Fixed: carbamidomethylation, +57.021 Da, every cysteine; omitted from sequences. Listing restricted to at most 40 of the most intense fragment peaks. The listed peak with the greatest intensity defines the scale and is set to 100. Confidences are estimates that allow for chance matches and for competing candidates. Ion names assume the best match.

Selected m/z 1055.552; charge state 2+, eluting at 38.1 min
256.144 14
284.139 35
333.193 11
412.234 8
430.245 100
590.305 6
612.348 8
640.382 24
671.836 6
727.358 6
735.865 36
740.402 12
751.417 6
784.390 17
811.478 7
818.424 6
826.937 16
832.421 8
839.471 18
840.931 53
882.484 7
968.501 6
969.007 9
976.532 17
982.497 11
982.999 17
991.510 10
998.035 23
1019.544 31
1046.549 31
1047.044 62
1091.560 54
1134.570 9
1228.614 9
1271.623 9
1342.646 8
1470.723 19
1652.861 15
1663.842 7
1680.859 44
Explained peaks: y3 430.245; p-NH3++ 1047.044; b9 1091.560; b14++ 840.931; b14 1680.859; b12++ 735.865; internal PW 284.139; y8 1019.544; p-H2O++ 1046.549; y5 640.382; y16++ 998.035; b12 1470.723; b7 839.471; b13++ 784.390; b16++ isotope 982.999; b8 976.532; a14 1652.861; internal PW-CO 256.144; b6 740.402; b16++ 982.497; y2 333.193; y10 1271.623; y9 1134.570; b10 1228.614; y3-H2O 412.234; b5 612.348; b14-NH3++ 832.421; b11 1342.646; a7 811.478; y7 882.484; b14-NH3 1663.842; b12-NH3++ 727.358; y6-NH3 751.417; b11++ 671.836
Matches: {"DRNLLQVHDHNQPIPWK": "almost certain, 99%"}
PTMs: none
Molecular formula: C94H144N30O26
Theoretical neutral mass: 2109.0868 Da
Protein's organism: Homo sapiens
Neutral mass: 2109.089 Da

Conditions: The sample was prepared from Homo sapiens. Digested with trypsin. Fragmentation | HCD.